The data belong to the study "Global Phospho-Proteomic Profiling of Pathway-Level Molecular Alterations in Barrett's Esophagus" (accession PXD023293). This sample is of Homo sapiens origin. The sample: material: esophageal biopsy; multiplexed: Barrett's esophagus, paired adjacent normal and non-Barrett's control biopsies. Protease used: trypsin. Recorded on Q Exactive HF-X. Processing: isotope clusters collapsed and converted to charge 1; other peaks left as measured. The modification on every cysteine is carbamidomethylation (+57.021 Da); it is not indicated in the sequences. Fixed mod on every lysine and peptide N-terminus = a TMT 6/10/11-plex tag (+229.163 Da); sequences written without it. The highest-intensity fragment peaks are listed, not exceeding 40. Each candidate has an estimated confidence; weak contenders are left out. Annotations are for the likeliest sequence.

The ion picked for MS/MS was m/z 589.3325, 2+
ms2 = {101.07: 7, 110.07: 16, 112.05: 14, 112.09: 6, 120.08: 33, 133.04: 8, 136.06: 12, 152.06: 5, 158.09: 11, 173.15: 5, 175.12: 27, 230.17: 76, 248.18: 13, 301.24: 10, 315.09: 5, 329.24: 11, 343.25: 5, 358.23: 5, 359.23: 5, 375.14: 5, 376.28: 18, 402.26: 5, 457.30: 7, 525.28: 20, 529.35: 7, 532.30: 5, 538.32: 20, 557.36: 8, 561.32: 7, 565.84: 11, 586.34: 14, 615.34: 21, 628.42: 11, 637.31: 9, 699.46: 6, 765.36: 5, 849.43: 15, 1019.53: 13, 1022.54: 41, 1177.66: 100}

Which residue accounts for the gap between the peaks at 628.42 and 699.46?
Gap of 71.04 observed, consistent with residue mass 71.04 for alanine (A).

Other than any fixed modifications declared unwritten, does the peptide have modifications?
Modifications to report: none.

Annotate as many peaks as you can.
| m/z | ion |
|---|---|
| 175.12 | y1 +R |
| 849.43 | y8 |
| 329.24 | b1 +V |
| 529.35 | b3 +SL |
| 628.42 | b4 +V |
| 699.46 | b5 +A |
| 158.09 | y1-NH3 |
| 375.14 | y3-NH3 |
| 301.24 | a1 |
| 1177.66 | parent |
| 112.09 | immonium R-NH3 |
| 133.04 | immonium C(cam) |
| 230.17 | cleaved tag |

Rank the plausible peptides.
VSLVASCGR
Confidence: very high